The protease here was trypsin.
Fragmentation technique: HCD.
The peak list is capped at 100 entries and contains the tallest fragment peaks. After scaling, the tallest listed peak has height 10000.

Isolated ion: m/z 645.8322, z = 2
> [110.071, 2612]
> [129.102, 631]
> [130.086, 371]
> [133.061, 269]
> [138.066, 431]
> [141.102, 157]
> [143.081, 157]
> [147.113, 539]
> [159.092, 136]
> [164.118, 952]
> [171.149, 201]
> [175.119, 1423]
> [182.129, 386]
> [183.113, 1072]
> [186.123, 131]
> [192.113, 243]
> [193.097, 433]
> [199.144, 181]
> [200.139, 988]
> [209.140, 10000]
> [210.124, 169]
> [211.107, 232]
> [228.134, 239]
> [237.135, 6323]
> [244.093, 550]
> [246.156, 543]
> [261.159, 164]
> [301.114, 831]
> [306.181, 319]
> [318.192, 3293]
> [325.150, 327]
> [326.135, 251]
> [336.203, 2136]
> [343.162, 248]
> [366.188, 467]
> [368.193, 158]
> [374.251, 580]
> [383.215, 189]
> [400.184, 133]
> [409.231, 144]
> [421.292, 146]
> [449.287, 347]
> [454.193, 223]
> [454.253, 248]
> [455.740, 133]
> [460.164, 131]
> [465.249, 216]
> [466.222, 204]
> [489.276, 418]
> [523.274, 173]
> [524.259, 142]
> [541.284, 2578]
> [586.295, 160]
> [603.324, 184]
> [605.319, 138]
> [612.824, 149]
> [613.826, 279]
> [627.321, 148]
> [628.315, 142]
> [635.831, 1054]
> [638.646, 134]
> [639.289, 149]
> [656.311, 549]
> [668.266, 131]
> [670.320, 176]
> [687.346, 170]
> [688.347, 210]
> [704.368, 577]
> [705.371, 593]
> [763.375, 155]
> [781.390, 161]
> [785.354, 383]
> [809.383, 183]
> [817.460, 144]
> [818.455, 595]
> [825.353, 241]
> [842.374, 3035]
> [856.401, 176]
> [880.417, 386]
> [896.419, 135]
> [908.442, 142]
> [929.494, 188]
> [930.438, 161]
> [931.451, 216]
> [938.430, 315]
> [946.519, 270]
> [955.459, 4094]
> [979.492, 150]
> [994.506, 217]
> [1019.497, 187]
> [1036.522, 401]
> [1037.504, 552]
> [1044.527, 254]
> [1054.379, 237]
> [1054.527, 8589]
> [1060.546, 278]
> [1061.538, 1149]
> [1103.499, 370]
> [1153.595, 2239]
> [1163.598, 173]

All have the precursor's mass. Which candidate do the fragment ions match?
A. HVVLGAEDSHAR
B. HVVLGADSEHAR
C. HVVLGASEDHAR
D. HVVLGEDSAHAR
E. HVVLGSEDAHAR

Answer D: HVVLGEDSAHAR. The b and y ion matches total 12 for A, 12 for B, 12 for C, 15 for D and 13 for E.

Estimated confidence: 99%
Annotated peaks: 110.071 (Imm-H) | 171.149 (int. VV-CO) | 175.119 (y1) | 199.144 (int. VV) | 209.140 (a2) | 237.135 (b2) | 246.156 (y2) | 318.192 (b3-H2O) | 336.203 (b3) | 366.188 (y3-NH3) | 383.215 (y3) | 421.292 (a4) | 449.287 (b4) | 454.253 (y4) | 523.274 (y5-H2O) | 524.259 (y5-NH3) | 541.284 (y5) | 639.289 (y6-NH3) | 656.311 (y6) | 785.354 (y7) | 825.353 (y8-NH3) | 842.374 (y8) | 908.442 (b9) | 938.430 (y9-NH3) | 955.459 (y9) | 1036.522 (y10-H2O) | 1037.504 (y10-NH3) | 1054.527 (y10) | 1153.595 (y11)